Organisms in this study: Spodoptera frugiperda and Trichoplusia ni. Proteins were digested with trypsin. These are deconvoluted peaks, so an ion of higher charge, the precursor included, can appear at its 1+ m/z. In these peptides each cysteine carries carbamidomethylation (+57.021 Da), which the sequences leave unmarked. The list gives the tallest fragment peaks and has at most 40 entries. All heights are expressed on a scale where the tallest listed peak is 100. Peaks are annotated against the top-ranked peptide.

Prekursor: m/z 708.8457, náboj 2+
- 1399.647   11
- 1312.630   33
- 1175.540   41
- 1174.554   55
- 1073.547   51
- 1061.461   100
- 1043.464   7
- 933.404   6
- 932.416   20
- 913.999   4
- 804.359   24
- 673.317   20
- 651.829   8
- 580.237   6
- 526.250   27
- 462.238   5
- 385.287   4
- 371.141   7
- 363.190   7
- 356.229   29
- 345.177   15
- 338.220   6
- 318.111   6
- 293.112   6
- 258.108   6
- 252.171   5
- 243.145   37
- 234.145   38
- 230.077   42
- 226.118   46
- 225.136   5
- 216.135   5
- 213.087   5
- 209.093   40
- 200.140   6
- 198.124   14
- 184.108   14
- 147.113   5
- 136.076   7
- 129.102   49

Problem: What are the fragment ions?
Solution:
mz,ion
147.11,y(1) +K
234.15,y(2) +S
363.19,y(3) +E
526.25,y(4) +Y
673.32,y(5) +F
804.36,y(6) +M
932.42,y(7) +Q
1061.46,y(8) +E
1174.55,y(9) +I
651.83,y(10)++ +K
243.15,b(2) +NK
356.23,b(3) +I
129.10,y(1)-H2O
216.14,y(2)-H2O
345.18,y(3)-H2O
1043.46,y(8)-H2O
225.14,b(2)-H2O
226.12,b(2)-NH3
338.22,b(3)-H2O
258.11,internal-EQ
293.11,internal-YE
136.08,Y immonium

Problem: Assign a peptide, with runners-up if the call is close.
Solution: NKIEQMFYESK [99%]

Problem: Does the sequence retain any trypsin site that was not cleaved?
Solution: 1, on the C-terminal side of K2.

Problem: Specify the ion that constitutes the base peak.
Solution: At m/z 1061.461 the ion is y(8), which denotes the last 8 residues (EQMFYESK), charge 1+.

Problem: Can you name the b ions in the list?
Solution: b2 and b3.